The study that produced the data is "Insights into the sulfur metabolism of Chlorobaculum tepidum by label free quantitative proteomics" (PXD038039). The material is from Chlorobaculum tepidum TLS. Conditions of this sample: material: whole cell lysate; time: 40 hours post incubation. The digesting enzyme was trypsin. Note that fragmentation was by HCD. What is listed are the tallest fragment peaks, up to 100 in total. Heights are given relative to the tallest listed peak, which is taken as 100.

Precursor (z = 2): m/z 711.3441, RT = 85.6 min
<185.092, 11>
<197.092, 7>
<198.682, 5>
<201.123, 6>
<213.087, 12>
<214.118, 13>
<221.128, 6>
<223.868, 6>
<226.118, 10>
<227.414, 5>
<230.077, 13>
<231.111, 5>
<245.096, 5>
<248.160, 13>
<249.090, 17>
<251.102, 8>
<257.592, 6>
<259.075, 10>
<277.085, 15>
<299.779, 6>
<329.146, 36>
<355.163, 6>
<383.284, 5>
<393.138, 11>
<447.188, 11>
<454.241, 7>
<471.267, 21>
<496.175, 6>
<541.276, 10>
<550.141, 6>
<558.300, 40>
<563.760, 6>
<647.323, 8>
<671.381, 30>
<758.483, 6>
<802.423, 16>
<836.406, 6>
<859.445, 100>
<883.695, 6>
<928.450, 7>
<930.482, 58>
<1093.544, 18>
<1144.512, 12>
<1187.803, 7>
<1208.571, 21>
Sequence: VNDYAGMISPQAR, probability 99%
PTMs: none; Calculated mass: 1420.6769 Da; Mass error: -2.3 ppm; Explained intensity: 67%; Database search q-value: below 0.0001; From protein: TPM domain-containing protein (CT1790, Q8KBJ7); Protein positions: 56-68; Protein's organism: Chlorobaculum tepidum; Observed mass: 1420.674 Da
Peaks accounted for: int SP 185.092; b_2-NH3 197.092; int IS 201.123; b_2 214.118; int PQ 226.118; int ND 230.077; b_3 329.146; int NDY 393.138; y_4-NH3 454.241; y_4 471.267; y_5-NH3 541.276; y_5 558.300; y_6 671.381; y_7 802.423; y_8 859.445; y_9 930.482; y_10 1093.544; y_11 1208.571